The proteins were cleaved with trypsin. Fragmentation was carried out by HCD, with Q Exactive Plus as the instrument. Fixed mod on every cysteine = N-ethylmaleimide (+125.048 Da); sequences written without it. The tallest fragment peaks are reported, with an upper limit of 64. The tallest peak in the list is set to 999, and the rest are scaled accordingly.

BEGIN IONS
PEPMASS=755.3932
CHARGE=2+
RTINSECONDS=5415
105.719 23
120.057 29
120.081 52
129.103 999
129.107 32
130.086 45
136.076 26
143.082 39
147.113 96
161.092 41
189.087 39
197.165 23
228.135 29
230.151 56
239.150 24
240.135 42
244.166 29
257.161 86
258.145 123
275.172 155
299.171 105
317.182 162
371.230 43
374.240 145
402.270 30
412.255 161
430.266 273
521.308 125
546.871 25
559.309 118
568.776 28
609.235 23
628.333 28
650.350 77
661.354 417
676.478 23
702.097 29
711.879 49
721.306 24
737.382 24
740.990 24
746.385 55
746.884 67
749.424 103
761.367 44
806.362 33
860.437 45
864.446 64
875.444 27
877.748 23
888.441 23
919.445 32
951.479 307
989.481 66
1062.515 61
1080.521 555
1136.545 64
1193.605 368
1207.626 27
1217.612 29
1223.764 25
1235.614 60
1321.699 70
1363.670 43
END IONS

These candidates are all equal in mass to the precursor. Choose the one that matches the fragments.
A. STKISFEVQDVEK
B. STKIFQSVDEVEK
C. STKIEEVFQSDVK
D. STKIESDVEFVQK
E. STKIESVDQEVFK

Selected: D, STKIESDVEFVQK. The b and y ions that match come to 10 for A, 10 for B, 12 for C, 24 for D and 15 for E.

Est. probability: 99%
Annotation: 120.081 immonium F | 129.103 y_1-H2O | 130.086 y_1-NH3 | 147.113 y_1 | 161.092 a_2 | 189.087 b_2 | 228.135 internal-VQ | 230.151 internal-TK | 257.161 y_2-H2O | 258.145 y_2-NH3 | 275.172 y_2 | 299.171 b_3-H2O | 317.182 b_3 | 371.230 internal-KIE | 374.240 y_3 | 402.270 a_4 | 412.255 b_4-H2O | 430.266 b_4 | 521.308 y_4 | 559.309 b_5 | 568.776 b_10^2 | 628.333 b_6-H2O | 650.350 y_5 | 661.354 y_11^2 | 711.879 y_12^2 | 746.385 precursor-H2O^2 | 746.884 precursor-NH3^2 | 749.424 y_6 | 761.367 b_7 | 860.437 b_8 | 864.446 y_7 | 951.479 y_8 | 989.481 b_9 | 1062.515 y_9-H2O | 1080.521 y_9 | 1136.545 b_10 | 1193.605 y_10 | 1207.626 a_11 | 1217.612 b_11-H2O | 1235.614 b_11 | 1321.699 y_11 | 1363.670 b_12